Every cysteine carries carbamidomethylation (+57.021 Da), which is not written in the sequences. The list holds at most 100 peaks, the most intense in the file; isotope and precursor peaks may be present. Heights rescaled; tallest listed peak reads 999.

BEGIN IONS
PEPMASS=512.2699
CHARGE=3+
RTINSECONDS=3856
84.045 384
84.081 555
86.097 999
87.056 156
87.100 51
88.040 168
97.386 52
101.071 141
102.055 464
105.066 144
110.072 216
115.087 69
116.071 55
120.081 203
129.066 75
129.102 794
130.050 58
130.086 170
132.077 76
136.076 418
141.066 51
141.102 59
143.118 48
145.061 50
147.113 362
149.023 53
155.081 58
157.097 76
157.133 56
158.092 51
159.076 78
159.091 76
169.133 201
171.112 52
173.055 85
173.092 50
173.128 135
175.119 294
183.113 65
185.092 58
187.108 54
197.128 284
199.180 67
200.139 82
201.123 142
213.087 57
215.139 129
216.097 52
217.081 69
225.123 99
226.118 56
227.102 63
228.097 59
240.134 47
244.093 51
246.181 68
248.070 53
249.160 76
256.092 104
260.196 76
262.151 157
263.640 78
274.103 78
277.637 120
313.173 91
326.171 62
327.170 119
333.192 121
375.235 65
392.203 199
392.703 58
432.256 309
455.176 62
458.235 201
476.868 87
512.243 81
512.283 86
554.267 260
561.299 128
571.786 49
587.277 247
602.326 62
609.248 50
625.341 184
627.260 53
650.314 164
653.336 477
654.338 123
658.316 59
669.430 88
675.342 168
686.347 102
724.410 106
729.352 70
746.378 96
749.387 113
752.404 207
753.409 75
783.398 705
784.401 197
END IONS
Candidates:
#1 DGRPQVVPVEGPER	99%
Mods: none; Elemental formula: C65H107N21O22; Precursor mass error: -1.4 ppm; Intensity explained: 35%; From protein: Tenascin-X (TNXB, P22105); Taxon: Homo sapiens; Residues the ladder does not order: D1-G2, R3-Q5, G11-E13
Annotated peaks: 175.119 y1 | 458.235 y4 | 587.277 y5 | 686.347 y6 | 783.398 y7 | 392.203 y7^2 | 173.055 b2 | 554.267 b5 | 277.637 b5^2 | 653.336 b6 | 327.170 b6^2 | 752.404 b7 | 158.092 y1-NH3 | 88.040 a1 | 145.061 a2 | 625.341 a6 | 724.410 a7 | 326.171 internal-PVE | 84.045 imm. E-H2O | 101.071 imm. Q | 102.055 imm. E | 392.703 y7^2 M+1 | 654.338 b6 M+1 | 753.409 b7 M+1 | 784.401 y7 M+1

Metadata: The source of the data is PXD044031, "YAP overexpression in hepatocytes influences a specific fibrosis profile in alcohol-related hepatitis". The sample under study is from Homo sapiens. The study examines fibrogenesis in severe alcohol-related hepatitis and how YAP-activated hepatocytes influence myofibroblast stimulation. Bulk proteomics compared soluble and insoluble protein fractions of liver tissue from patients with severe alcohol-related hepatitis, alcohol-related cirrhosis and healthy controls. The sample: material: liver tissue; extract: insoluble fraction (RIPA pellet re-extraction). The proteins were cleaved with trypsin. How were the spectra acquired? On Q Exactive Plus, using HCD.